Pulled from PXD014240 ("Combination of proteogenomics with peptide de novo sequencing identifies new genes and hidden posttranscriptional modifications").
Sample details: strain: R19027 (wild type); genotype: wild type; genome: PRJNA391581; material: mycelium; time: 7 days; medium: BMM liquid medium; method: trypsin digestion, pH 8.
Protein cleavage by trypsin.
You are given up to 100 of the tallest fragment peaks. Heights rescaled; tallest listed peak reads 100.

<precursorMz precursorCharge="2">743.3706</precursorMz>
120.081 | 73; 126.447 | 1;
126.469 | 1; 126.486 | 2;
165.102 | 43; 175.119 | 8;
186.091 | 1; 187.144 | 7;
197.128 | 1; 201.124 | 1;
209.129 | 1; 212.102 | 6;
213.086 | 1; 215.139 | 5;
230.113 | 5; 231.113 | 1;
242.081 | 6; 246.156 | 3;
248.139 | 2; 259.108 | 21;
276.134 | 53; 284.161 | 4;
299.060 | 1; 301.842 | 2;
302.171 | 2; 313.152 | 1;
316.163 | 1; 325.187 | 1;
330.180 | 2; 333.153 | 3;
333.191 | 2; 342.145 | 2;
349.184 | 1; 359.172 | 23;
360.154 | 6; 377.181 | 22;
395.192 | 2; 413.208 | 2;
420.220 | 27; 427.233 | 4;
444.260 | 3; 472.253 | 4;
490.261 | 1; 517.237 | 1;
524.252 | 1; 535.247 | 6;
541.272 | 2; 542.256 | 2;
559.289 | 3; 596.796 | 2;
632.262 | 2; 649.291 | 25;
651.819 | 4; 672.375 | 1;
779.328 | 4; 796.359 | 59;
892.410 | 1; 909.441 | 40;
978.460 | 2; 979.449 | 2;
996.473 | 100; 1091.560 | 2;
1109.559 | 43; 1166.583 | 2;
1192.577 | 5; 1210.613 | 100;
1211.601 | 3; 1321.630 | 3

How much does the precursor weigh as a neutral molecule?
1484.727 Da. Working: subtract the proton mass 1.00728 from the m/z, then multiply by 2.

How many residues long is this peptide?
Peptide length = 13 residues.

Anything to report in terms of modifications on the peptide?
No, none to report.

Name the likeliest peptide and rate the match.
FQTLSLFNDSSAR
Est. probability: 0.99

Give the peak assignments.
{"120.081": "imm. F", "175.119": "y1", "187.144": "int TL-CO", "197.128": "int TL-H2O", "201.124": "int LS", "212.102": "int QT-H2O", "215.139": "int TL", "230.113": "int QT", "246.156": "y2", "248.139": "a2", "259.108": "b2-NH3", "276.134": "b2", "284.161": "int TLS-H2O", "302.171": "int TLS", "316.163": "y3-NH3", "333.191": "y3", "349.184": "a3", "359.172": "b3-H2O", "360.154": "b3-NH3", "377.181": "b3", "420.220": "y4", "472.253": "b4-H2O", "490.261": "b4", "517.237": "y5-H2O", "535.247": "y5", "559.289": "b5-H2O", "596.796": "y11-H2O(2+)", "632.262": "y6-NH3", "649.291": "y6", "672.375": "b6-H2O", "779.328": "y7-NH3", "796.359": "y7", "892.410": "y8-NH3", "909.441": "y8", "978.460": "y9-H2O", "979.449": "y9-NH3", "996.473": "y9", "1109.559": "y10", "1210.613": "y11", "1321.630": "y12-NH3"}

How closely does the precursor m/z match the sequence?
The calculated m/z comes out at 743.3703, for an error of +0.5 ppm.

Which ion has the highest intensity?
For m/z 996.473, the assignment is y9: the last 9 residues (SLFNDSSAR), charge 1+.

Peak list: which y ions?
y1, y2, y3, y4, y5, y6, y7, y8, y9, y10 and y11.